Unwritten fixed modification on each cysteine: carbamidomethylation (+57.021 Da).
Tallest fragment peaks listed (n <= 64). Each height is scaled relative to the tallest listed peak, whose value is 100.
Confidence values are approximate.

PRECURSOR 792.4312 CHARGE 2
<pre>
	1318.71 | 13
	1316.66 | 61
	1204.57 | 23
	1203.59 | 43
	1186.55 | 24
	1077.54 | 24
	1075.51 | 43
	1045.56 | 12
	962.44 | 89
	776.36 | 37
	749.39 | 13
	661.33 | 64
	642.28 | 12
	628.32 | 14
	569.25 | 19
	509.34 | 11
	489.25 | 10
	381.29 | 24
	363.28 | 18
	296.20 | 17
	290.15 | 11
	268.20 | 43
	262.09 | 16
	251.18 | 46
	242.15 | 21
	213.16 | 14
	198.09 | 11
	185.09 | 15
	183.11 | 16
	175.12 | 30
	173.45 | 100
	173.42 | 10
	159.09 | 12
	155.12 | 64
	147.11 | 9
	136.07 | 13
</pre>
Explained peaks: immonium W (159.09), y1 (175.12), LQ internal (242.15), b2-NH3 (251.18), b2 (268.20), b3-H2O (363.28), b3 (381.29), y4 (489.25), b4 (509.34), y6 (661.33), y7 (776.36), y8 (962.44), y9 (1075.51), y10-NH3 (1186.55), y10 (1203.59), y11 (1316.66)
Match: (+26)-IKLQIWDTAGQER (more likely than not, 70%)
Observed mass: 1582.848 Da

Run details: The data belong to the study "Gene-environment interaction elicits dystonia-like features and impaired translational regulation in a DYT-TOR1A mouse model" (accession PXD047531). Organism of origin: Mus musculus. Tissue lysed in RIPA buffer, acetone precipitated, reduced and alkylated, separated by SDS-PAGE, each lane cut into 15 slices and digested in-gel with trypsin; nanoLC-MS/MS on Orbitrap Fusion, 30 min C18 gradient, HCD, data-dependent label-free acquisition. The sample: material: cerebral cortex; treatment: naive (no nerve injury); fraction: 5. Proteolysis: trypsin. The peptide ions were fragmented by HCD; the mass spectrometer was Orbitrap Fusion.